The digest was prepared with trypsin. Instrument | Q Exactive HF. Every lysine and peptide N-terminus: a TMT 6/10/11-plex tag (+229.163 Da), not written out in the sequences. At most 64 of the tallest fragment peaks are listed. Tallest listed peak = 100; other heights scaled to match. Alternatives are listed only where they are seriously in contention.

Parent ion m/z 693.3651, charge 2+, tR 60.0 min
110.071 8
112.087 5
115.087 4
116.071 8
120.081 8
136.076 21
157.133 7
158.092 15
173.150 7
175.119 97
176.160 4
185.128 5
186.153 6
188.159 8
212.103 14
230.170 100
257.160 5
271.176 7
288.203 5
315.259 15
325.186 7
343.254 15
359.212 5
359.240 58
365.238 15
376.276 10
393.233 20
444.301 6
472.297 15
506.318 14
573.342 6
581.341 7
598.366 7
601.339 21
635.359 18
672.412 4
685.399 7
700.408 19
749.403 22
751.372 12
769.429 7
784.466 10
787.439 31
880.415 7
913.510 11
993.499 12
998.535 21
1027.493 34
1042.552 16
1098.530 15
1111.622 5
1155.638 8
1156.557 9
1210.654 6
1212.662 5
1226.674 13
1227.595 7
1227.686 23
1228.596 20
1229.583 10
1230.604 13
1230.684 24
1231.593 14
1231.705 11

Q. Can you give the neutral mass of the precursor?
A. 1384.716 Da, calculated as (m/z − 1.00728) × 2.

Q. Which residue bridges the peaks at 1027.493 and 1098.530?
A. The distance between the peaks is 71.037, which fits the residue mass of alanine (A), 71.037.

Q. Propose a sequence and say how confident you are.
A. YLENYDAIR
P(correct): 99%

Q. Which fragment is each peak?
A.
imm(R-NH3)	112.087
imm(Y)	136.076
y(1)-NH3	158.092
y(1)	175.119
cleaved tag	230.170
y(2)-NH3	271.176
y(2)	288.203
y(3)	359.240
a(1)	365.238
b(1)	393.233
b(2)	506.318
b(3)	635.359
b(4)	749.403
y(6)	751.372
y(7)	880.415
y(8)	993.499
b(6)	1027.493
b(7)	1098.530

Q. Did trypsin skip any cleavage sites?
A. None.

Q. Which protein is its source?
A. Ubiquitin carboxyl-terminal hydrolase (A0A9L0S5E2), residues 165 to 173 (not unique: other genes encoding it, 4).

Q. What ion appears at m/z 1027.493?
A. m/z 1027.493 is due to b(6), that is, the first 6 residues (YLENYD), charge 1+.